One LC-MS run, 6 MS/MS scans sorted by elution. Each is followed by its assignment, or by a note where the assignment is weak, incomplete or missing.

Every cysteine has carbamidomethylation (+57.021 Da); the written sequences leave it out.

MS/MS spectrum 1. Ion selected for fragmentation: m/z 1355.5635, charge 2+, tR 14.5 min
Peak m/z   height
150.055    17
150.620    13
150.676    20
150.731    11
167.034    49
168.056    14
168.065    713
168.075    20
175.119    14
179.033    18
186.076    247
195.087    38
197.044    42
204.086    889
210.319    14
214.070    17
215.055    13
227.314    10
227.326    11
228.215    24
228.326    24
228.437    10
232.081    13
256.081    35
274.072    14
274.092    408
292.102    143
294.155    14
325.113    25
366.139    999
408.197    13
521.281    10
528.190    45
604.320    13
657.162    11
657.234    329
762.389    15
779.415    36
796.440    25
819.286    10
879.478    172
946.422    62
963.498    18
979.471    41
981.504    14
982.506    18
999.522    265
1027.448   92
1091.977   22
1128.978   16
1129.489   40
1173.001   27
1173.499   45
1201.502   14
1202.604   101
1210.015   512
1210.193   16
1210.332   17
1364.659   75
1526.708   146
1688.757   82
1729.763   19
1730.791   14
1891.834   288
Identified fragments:
ox HexNAc-2H2O 168.07
y1 175.12
ox HexNAc-H2O 186.08
b2 195.09
ox HexNAc 204.09
ox NeuAc-H2O 274.09
ox NeuAc 292.10
b3 294.16
ox HexHexNAc 366.14
b4 408.20
b5 521.28
ox Hex2HexNAc 528.19
b6-H2O 604.32
ox HexHexNAcNeuAc 657.23
Y0 796.44
Y1 999.52
Y2 1202.60
Y3 1364.66
Y4 1526.71
Y5 1688.76
Candidates:
#1 GHVN[+1913.6770]ITR (prob. 90%)
Modified residues: an N-glycan of composition HexNAc4Hex5NeuAc1 on N4 | Monoisotopic mass: 2709.1122 Da | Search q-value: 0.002

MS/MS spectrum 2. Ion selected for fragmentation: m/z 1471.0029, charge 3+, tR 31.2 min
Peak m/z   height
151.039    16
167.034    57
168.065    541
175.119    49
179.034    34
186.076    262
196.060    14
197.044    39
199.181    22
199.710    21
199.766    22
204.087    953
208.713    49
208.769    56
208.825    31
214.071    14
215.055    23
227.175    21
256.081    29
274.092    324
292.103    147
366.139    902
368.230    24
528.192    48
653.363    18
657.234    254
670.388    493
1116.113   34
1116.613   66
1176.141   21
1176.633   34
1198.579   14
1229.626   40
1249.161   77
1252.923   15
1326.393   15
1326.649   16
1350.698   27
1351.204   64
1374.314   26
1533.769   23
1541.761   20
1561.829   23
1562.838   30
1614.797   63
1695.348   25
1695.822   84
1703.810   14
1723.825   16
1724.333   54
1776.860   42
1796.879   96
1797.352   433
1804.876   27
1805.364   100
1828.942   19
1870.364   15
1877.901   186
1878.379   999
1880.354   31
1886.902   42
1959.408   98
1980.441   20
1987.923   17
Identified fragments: none
Candidates: none found

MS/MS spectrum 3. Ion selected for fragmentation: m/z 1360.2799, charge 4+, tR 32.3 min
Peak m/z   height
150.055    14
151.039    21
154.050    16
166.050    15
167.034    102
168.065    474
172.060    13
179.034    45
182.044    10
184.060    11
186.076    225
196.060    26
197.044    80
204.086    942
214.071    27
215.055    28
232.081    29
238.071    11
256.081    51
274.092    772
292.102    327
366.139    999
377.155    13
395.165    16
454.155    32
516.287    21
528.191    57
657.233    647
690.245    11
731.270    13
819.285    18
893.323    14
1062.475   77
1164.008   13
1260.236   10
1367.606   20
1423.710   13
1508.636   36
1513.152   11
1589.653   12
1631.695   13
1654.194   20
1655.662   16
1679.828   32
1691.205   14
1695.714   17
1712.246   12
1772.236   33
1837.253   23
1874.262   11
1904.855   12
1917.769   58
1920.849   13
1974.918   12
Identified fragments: none
Candidates: no confident match

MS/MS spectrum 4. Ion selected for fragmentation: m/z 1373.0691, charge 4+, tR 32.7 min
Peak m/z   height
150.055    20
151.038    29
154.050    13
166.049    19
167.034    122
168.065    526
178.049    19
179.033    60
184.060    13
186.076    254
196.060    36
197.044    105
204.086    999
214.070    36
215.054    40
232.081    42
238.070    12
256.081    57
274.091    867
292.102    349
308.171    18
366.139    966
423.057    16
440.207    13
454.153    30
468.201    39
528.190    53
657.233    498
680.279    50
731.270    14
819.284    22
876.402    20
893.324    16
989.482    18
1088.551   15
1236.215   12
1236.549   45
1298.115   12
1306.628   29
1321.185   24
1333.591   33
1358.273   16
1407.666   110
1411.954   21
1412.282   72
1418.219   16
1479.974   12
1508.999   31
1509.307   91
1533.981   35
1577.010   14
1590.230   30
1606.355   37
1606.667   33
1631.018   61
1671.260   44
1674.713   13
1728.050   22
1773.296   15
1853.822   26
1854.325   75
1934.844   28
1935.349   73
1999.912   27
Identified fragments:
ox HexNAc-2H2O 168.07
ox HexNAc-H2O 186.08
ox HexNAc 204.09
ox NeuAc-H2O 274.09
ox NeuAc 292.10
b3 308.17
ox HexHexNAc 366.14
a4 440.21
b4 468.20
ox Hex2HexNAc 528.19
ox HexHexNAcNeuAc 657.23
b6 680.28
b8 876.40
b9 989.48
b10 1088.55
Y1++ 1407.67
Y3++ 1590.23
Y4++ 1671.26
Candidates:
#1 LGHCPDPVLVNGEFSSSGPVNVSDK, glycosylated (about 2878 Da of glycan, composition uncertain) (prob. 90%)

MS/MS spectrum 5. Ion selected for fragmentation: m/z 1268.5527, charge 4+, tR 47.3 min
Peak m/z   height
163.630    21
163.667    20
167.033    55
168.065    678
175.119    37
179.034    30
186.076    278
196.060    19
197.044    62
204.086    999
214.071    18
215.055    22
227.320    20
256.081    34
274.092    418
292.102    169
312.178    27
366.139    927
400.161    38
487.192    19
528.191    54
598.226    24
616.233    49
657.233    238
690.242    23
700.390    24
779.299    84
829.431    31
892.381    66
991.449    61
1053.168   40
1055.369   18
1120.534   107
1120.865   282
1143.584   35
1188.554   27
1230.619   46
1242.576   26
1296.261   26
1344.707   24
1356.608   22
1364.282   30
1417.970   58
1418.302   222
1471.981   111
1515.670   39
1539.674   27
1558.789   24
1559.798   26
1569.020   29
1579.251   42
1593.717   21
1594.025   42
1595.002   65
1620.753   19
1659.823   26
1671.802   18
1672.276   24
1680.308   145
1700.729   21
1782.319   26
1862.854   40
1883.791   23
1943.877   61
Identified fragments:
ox HexNAc-2H2O 168.07
y1 175.12
ox HexNAc-H2O 186.08
ox HexNAc 204.09
ox NeuAc-H2O 274.09
ox NeuAc 292.10
y2 312.18
ox HexHexNAc 366.14
b3 400.16
b4 487.19
ox Hex2HexNAc 528.19
b5-H2O 598.23
b5 616.23
ox HexHexNAcNeuAc 657.23
y5 700.39
b6 779.30
y6 829.43
b7 892.38
b8 991.45
Y1+++ 1120.53
Y1+++ 13C 1120.87
y9 1143.58
y10 1230.62
Y4+++ 1296.26
y13 1558.79
y13 13C 1559.80
y14 1659.82
Y1++ 1680.31
Y3++ 1862.85
Y4++ 1943.88
Candidates:
#1 DFHSEYIVSASN[+1913.6770]FTSQLSSQVEQFLHR picked at isotope +1 (prob. 90%)
Modified residues: an N-glycan of composition HexNAc4Hex5NeuAc1 on N12 | Monoisotopic mass: 5069.1719 Da | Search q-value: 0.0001

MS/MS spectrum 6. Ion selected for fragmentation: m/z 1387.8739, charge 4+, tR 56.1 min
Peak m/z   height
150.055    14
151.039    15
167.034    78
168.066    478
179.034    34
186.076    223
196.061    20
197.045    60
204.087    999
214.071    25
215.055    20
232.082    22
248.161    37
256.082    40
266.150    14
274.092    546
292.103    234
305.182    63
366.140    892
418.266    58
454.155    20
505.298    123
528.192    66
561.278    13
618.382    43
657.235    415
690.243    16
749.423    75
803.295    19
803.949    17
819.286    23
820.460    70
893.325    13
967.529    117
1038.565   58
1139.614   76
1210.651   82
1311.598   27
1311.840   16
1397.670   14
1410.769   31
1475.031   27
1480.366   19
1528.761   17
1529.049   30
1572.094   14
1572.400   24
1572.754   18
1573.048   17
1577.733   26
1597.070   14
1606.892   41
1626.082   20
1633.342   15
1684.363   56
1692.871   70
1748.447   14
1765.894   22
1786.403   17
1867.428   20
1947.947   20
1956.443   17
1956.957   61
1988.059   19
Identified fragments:
ox HexNAc-2H2O 168.07
ox HexNAc-H2O 186.08
ox HexNAc 204.09
y2 248.16
ox NeuAc-H2O 274.09
ox NeuAc 292.10
y3 305.18
ox HexHexNAc 366.14
y4 418.27
y5 505.30
ox Hex2HexNAc 528.19
b5-NH3 561.28
y6 618.38
ox HexHexNAcNeuAc 657.24
y7 749.42
y16++ 803.95
y8 820.46
y9 967.53
y10 1038.57
y11 1139.61
y12 1210.65
y14 1410.77
y16 1606.89
Y1++ 1692.87
Y4++ 1956.44
Y4++ 13C 1956.96
y19 1988.06
Candidates:
#1 QLAHQSNSTNIFFSPVSIATAFAMLSLGTK carrying about 2367 Da of N-glycan of unsettled composition (prob. 90%)

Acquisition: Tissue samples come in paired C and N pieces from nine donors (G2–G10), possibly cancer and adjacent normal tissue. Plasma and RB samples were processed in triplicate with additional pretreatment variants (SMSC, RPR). Cleaved with trypsin. Acquired with HCD fragmentation.